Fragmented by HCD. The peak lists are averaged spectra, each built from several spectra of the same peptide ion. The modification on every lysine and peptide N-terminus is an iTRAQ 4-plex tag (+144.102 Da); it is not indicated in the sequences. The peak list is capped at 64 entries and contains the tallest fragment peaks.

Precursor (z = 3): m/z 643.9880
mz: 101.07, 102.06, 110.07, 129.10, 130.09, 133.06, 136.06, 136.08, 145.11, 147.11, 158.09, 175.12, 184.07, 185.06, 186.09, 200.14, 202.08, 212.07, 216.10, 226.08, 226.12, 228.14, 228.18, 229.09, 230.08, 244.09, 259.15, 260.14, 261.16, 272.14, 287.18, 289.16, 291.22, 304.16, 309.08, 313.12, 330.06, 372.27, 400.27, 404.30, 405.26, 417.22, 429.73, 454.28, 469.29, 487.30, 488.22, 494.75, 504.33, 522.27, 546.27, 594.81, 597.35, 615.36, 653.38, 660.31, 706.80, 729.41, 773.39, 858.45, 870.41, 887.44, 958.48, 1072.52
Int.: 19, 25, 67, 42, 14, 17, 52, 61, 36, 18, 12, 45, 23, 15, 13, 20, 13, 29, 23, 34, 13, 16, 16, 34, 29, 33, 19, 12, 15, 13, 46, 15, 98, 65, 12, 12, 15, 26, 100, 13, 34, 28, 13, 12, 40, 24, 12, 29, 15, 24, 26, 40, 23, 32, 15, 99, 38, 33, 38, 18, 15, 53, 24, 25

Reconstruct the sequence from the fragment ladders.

For precursor m/z 643.9880 and charge 3+: neutral mass 1928.942 Da.

y series, C-terminal residue first, counted from water plus a proton (19.018):
y1 175.12: +156.10 = R
y2 289.16: +114.04 = N
y3 417.22: +128.06 = Q
y4 546.27: +129.05 = E
y5 660.31: +114.04 = N
y6 773.39: +113.08 = L/I
y7 887.44: +114.05 = N
y8 958.48: +71.04 = A
y9 1072.52: +114.04 = N
From the last y ion up to MH+: 857.43 = a gap, not read here

b series | from N-terminus | start H+ (1.007):
b2 287.18: +286.17 = maybe A + A, after taking off the terminal +144.10
b3 400.27: +113.09 = L/I
b4 487.30: +87.03 = S
b5 615.36: +128.06 = Q
b6 729.41: +114.05 = N
b7 858.45: +129.04 = E

Sequence with mass gaps: [gap 286.17]LSQNENANLNEQNR. Any L could be I.

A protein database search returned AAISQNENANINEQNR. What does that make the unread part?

Gap 286.17 -> (+144.10)-AA (286.176)
Peptide mass: 1928.942 Da (calculated).

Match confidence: very strong, 99%
Identified fragments: 101.07 immonium Q; 102.06 immonium E; 145.11 tag ion; 158.09 y1-NH3; 175.12 y1; 272.14 y2-NH3; 287.18 b2; 289.16 y2; 372.27 a3; 400.27 b3; 417.22 y3; 469.29 b4-H2O; 487.30 b4; 546.27 y4; 597.35 b5-H2O; 615.36 b5; 660.31 y5; 729.41 b6; 773.39 y6; 858.45 b7; 870.41 y7-NH3; 887.44 y7; 958.48 y8; 1072.52 y9